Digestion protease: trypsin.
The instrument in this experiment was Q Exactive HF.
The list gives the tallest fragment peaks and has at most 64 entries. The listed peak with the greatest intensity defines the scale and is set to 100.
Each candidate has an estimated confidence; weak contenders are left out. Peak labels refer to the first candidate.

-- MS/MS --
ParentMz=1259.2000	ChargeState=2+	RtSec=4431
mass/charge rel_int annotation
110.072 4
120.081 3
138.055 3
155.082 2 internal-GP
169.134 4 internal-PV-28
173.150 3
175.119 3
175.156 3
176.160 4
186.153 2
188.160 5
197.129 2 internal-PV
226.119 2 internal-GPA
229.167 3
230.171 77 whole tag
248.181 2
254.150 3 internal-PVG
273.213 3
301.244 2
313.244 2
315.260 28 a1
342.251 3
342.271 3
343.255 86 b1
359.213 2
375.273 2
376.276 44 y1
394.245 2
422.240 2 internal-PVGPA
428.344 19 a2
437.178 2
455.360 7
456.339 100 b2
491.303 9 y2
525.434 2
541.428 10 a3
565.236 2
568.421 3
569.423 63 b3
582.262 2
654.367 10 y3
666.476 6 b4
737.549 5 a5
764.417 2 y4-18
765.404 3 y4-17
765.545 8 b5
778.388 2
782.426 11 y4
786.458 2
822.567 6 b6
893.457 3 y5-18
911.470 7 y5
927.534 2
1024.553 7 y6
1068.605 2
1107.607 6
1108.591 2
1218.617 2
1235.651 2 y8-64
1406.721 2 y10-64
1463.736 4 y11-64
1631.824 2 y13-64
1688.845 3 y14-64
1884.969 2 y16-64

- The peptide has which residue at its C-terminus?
  The residue is lysine (K).

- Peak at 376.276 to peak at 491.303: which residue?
  The two peaks differ by 115.027; this matches aspartate (D), residue mass 115.027.

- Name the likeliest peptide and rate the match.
  (+229.16)-LILPVGPAGGNQM(+15.99)LEQYDK(+229.16), 0.99